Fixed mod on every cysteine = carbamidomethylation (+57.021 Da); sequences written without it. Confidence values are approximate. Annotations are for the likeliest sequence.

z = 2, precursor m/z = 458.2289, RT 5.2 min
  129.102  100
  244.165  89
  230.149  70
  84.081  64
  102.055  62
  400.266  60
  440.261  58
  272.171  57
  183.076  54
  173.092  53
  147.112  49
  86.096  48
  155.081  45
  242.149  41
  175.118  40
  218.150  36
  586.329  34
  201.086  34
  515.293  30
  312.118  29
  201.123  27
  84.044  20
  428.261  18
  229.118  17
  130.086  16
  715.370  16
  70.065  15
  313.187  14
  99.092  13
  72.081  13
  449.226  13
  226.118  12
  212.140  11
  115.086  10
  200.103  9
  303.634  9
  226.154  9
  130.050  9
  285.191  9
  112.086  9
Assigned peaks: y1 = 175.118, y2 = 272.171, y3 = 400.266, y4 = 515.293, y5 = 586.329, y6 = 715.370, b2 = 201.086, b2-H2O = 183.076, b3-H2O = 312.118, a1 = 102.055, a2 = 173.092, p-H2O^2 = 449.226, Imm-P = 70.065, Imm-E-H2O = 84.044, Imm-K-NH3 = 84.081, Imm-R-NH3 = 112.086
Peptide: EAEADKPR, probability 0.99
Theoretical neutral mass: 914.4458 Da; Matched intensity: 45%; Cleavages seen: 6 of 7; Protein: Ribosome biogenesis protein NOP53 (NOP53, Q9NZM5); Residues: 397-404; Residues the ladder does not order: E1-A2

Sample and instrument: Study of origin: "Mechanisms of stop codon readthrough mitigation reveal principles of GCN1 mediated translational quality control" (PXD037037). Species listed for the study: Caenorhabditis elegans and Homo sapiens. Digestion was done with trypsin. Instrument: Q Exactive HF (fragmentation by HCD).